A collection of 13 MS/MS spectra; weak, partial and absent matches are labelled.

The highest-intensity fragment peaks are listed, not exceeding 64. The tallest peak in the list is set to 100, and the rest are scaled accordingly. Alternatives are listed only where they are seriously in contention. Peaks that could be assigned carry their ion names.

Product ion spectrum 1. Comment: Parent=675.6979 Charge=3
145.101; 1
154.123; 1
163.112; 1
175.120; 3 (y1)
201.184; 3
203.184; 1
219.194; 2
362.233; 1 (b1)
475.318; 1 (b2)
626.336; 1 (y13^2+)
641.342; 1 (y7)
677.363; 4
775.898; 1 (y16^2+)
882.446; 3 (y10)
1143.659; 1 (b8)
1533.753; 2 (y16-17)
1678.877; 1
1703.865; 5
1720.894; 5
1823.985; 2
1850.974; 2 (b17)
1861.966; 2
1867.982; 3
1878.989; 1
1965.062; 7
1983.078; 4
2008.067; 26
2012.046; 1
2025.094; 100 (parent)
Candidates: {"[iTRAQ8plex]-GLP[Oxidation]GERGRP[Oxidation]GAP[Oxidation]GPAGAR": "35%"}
Precursor neutral mass: 2024.072 Da

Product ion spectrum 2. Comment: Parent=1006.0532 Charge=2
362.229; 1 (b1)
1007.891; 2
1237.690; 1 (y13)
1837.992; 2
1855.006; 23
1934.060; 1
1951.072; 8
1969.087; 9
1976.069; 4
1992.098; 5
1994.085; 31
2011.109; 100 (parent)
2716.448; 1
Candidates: {"[iTRAQ8plex]-GLP[Oxidation]GERGRVGAP[Oxidation]GPAGAR": "35%"}
Precursor neutral mass: 2010.092 Da

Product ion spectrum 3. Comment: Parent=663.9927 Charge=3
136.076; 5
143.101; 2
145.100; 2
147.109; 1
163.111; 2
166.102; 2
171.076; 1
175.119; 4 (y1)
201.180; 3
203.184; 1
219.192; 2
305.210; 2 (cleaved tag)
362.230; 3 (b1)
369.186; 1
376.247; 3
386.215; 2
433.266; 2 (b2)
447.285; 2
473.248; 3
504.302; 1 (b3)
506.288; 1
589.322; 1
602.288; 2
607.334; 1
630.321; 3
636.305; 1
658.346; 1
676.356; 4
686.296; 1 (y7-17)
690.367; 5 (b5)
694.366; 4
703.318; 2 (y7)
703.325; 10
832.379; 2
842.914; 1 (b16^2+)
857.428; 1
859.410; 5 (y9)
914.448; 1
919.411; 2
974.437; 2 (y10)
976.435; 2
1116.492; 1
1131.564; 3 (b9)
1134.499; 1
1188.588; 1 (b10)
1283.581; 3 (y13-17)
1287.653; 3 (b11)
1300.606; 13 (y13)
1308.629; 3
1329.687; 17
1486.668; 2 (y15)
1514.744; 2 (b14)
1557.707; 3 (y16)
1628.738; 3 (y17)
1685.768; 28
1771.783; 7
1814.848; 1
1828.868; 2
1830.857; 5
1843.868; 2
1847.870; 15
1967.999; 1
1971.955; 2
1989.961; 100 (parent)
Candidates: {"[iTRAQ8plex]-GAAGEP[Oxidation]GRDGVP[Oxidation]GGP[Oxidation]GMR": "65%"}
Precursor neutral mass: 1988.956 Da

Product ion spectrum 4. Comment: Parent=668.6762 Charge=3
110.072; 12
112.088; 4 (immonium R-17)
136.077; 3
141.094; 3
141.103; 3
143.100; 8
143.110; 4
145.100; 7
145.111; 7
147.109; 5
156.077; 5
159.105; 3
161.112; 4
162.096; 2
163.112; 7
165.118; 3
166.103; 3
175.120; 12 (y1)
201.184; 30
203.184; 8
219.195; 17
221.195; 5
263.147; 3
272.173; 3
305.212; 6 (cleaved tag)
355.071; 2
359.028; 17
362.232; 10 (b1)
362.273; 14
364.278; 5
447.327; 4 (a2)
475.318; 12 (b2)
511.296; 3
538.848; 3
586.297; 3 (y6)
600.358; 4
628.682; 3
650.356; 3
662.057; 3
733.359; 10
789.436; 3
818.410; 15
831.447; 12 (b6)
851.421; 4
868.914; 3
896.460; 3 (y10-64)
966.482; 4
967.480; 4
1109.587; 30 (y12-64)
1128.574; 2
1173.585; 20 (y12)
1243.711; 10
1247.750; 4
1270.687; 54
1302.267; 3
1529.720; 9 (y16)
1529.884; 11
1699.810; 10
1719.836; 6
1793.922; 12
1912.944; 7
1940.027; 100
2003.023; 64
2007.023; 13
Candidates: {"[iTRAQ8plex]-GLP[Oxidation]GADGRAGVM[Oxidation]GPP[Oxidation]GSR": "30%"}
Precursor neutral mass: 2003.007 Da

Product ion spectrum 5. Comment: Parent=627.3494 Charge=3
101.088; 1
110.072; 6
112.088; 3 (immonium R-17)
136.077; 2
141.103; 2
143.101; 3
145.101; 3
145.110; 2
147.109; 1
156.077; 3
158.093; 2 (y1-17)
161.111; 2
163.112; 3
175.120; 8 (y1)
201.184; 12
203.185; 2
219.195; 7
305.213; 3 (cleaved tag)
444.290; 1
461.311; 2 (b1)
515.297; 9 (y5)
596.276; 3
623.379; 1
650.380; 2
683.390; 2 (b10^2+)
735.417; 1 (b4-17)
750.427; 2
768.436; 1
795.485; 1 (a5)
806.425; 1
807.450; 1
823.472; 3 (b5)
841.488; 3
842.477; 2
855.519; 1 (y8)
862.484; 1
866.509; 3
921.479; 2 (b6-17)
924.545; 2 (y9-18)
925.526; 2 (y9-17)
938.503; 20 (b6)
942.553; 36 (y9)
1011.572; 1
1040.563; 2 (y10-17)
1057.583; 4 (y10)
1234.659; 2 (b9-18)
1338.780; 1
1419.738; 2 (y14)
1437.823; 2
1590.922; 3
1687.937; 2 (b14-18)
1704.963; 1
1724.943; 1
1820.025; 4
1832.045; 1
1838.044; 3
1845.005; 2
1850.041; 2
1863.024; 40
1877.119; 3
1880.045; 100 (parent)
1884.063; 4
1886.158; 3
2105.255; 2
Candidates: {"[iTRAQ8plex]-RGFSAN[Deamidated]SARLPGVSR": "90%"}
Precursor neutral mass: 1879.026 Da; Residues whose order the peaks leave open: G2-A5, A8-L10, P11-S14

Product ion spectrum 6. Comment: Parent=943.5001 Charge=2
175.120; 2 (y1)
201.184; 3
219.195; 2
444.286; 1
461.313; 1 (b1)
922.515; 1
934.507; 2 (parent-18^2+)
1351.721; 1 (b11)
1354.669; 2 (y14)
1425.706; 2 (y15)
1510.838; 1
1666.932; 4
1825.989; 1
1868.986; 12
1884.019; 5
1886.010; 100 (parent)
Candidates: {"[iTRAQ8plex]-RAPSTYGGGLSVSSSR": "90%"}
Precursor neutral mass: 1884.986 Da; Specificity: one end was not made by the enzyme; Residues whose order the peaks leave open: P3-S11, V12-S15

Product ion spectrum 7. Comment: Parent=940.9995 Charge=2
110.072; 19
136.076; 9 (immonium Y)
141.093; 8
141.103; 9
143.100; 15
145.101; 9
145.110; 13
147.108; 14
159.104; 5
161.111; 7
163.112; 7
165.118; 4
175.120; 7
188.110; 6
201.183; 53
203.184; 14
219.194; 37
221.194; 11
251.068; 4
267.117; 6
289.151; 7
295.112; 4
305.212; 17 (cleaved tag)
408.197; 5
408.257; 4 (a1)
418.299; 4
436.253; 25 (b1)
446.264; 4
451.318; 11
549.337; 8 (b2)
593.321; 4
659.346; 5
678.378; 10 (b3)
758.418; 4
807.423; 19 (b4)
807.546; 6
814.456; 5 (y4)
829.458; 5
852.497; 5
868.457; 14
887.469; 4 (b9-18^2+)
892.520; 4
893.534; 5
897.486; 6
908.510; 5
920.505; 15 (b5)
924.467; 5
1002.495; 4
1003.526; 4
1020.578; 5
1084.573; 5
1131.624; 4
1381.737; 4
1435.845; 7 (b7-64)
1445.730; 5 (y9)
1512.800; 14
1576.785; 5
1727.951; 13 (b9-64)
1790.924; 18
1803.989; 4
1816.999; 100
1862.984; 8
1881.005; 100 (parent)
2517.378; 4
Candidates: {"[iTRAQ8plex]-MLEEIM[Oxidation]K[iTRAQ8plex]YEA": "75%"}
Precursor neutral mass: 1879.984 Da

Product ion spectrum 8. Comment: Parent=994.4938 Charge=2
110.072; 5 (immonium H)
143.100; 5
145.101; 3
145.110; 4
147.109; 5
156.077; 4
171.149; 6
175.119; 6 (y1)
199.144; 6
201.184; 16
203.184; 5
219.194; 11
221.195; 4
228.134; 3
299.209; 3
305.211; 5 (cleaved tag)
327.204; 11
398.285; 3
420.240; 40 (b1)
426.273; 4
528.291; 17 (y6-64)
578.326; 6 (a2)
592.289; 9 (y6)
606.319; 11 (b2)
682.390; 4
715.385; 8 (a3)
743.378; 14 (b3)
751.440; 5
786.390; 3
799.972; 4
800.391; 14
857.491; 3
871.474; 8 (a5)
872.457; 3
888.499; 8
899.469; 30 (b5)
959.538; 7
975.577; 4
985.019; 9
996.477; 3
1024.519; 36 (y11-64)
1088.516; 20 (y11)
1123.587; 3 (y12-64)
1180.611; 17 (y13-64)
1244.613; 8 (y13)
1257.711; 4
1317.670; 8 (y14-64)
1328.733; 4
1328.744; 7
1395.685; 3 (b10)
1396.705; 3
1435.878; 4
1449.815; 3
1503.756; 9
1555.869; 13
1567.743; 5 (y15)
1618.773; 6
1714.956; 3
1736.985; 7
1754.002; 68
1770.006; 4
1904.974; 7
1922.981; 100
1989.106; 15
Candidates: {"[iTRAQ8plex]-DWHGVPGQVDAAM[Oxidation]AGR selected as M+1": "60%"}
Precursor neutral mass: 1986.973 Da (M+1 peak)

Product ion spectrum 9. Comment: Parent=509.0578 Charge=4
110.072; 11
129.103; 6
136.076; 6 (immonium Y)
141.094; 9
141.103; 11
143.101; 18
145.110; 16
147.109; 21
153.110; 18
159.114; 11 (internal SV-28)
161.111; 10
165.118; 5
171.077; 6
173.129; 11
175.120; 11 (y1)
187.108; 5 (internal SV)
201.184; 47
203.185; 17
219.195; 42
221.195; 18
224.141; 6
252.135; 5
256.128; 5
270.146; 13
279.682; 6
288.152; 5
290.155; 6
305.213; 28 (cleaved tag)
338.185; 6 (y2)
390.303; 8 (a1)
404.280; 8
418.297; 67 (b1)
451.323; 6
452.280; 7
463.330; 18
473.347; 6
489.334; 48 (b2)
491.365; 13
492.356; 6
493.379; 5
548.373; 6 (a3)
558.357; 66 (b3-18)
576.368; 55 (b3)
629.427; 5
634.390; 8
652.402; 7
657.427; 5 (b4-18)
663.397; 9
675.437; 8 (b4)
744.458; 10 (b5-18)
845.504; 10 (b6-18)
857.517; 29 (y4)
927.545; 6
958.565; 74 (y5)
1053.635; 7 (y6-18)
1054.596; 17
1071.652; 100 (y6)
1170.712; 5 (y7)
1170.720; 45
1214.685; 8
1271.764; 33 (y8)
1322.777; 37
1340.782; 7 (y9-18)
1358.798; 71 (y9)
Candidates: {"[iTRAQ8plex]-LASVSTVLTSK[iTRAQ8plex]YR": "99%"}
Precursor neutral mass: 2032.202 Da; Specificity: one end was not made by the enzyme; Residues whose order the peaks leave open: S10-K11

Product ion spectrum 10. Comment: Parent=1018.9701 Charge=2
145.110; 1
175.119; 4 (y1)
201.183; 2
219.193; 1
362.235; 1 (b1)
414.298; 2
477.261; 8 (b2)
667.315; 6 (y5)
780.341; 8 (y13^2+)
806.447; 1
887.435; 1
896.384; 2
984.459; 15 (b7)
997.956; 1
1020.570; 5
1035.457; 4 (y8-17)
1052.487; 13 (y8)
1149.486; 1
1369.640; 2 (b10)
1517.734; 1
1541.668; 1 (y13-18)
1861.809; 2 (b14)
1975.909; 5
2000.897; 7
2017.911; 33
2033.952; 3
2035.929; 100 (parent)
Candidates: {"[iTRAQ8plex]-GDFSSAN[Deamidated]NRDNTYNR selected as M+1": "80%"}
Precursor neutral mass: 2035.926 Da (M+1 peak)

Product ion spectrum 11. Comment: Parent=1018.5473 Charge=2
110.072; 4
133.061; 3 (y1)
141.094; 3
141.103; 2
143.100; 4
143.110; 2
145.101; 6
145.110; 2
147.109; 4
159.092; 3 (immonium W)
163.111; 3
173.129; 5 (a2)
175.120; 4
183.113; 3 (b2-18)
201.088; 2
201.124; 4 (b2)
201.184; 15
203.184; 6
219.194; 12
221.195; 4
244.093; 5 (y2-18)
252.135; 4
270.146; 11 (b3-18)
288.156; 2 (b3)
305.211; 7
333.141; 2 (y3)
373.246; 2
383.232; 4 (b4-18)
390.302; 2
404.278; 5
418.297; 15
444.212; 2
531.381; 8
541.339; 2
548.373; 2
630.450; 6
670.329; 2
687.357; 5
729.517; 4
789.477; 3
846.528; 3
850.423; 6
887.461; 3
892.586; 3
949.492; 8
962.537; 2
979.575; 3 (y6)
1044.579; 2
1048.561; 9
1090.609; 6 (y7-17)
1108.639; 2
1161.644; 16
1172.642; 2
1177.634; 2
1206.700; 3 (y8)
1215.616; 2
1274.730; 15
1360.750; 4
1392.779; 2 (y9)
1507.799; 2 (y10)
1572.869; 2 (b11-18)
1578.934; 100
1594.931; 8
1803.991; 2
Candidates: {"VTSIQDWVQK[iTRAQ8plex]TIAEN": "99%"}
Precursor neutral mass: 2035.080 Da; Residues whose order the peaks leave open: V1-T2, I4-Q5, V8-Q9, K10-I12, A13-E14

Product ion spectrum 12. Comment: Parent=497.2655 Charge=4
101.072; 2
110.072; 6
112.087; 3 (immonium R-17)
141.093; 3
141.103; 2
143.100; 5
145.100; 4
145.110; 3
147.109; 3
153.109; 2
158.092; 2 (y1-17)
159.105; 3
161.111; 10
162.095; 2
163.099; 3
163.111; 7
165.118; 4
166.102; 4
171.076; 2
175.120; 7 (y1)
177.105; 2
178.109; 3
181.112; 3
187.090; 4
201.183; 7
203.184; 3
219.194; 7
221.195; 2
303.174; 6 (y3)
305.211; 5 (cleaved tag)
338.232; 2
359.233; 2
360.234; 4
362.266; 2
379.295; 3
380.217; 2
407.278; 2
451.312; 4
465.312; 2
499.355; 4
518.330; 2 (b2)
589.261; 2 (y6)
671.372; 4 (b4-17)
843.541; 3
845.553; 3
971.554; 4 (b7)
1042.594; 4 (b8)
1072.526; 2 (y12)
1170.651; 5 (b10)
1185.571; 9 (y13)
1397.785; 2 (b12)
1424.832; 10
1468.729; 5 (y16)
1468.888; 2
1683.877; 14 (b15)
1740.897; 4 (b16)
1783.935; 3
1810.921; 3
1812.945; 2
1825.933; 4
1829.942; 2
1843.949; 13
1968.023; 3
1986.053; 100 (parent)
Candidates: {"[iTRAQ8plex]-GRP[Oxidation]GLP[Oxidation]GAAGARGNDGAR": "70%"}
Precursor neutral mass: 1985.033 Da

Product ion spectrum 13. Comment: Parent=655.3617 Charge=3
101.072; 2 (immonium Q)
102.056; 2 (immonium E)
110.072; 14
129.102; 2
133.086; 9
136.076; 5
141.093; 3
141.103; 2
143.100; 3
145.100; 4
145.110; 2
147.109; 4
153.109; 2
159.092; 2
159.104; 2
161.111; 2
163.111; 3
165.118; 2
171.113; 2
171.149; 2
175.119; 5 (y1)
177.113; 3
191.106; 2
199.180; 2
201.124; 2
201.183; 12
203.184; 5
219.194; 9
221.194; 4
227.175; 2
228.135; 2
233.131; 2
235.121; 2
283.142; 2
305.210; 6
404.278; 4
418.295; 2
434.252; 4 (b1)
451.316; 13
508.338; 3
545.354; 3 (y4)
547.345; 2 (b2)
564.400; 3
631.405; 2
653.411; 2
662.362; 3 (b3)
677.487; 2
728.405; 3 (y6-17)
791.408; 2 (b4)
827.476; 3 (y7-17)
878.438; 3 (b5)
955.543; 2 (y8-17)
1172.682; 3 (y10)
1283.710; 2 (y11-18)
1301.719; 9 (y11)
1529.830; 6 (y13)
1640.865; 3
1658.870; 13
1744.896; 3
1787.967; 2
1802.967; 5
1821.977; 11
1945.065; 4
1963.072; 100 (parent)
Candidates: {"[iTRAQ8plex]-ELDESLQVAERLTR selected as M+1": "90%"}
Precursor neutral mass: 1963.063 Da (M+1 peak); Residues whose order the peaks leave open: L6-E10, R11-T13

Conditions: Material from Homo sapiens was analysed. Protein digestion was performed with trypsin. The instrument in this experiment was Q Exactive. Note that fragments of known charge are reported as if singly charged.